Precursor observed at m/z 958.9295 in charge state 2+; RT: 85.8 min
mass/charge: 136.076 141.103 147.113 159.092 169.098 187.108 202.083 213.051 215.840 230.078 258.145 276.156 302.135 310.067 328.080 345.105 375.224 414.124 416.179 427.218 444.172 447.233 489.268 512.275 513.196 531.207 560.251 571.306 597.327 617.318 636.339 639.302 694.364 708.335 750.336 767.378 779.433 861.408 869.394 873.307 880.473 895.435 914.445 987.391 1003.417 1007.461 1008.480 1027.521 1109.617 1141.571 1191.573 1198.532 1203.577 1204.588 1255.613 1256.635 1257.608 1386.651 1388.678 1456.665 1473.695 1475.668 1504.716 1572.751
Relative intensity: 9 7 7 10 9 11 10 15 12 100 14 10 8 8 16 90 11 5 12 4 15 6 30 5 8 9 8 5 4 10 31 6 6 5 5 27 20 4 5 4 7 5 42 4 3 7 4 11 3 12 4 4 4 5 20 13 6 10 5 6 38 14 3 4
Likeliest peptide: NDDVSMNNIFMFNVEK (almost certain, 99%)
Precursor error: +0.0 ppm | Intensity explained: 71% | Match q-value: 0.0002 | Protein: Cytoadherence linked asexual protein 9 (PF3D7_0935800, Q8I2G2) | Protein positions: 910-925 | Taxon: Plasmodium falciparum | Neutral mass: 1915.844 Da | Order not fixed by the main ion series: N1-D2
Marked peaks:
mz,ion
147.113,y(1)
169.098,internal VS-H2O
187.108,internal VS
202.083,a(2)
213.051,b(2)-NH3
230.078,b(2)
258.145,y(2)-H2O
276.156,y(2)
302.135,internal DVS
328.080,b(3)-NH3
345.105,b(3)
375.224,y(3)
416.179,a(4)
444.172,b(4)
489.268,y(4)
513.196,b(5)-H2O
531.207,b(5)
636.339,y(5)
767.378,y(6)
873.307,b(8)-NH3
914.445,y(7)
1003.417,b(9)
1027.521,y(8)
1141.571,y(9)
1255.613,y(10)
1386.651,y(11)
1456.665,y(12)-NH3
1473.695,y(12)
1572.751,y(13)

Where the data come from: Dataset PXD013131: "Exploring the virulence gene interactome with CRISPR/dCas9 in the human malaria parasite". The sample comes from Plasmodium falciparum 3D7. Experimental condition: strain: 3D7. Proteolytic enzyme: trypsin. How were the spectra acquired? On Q Exactive HF-X, using HCD.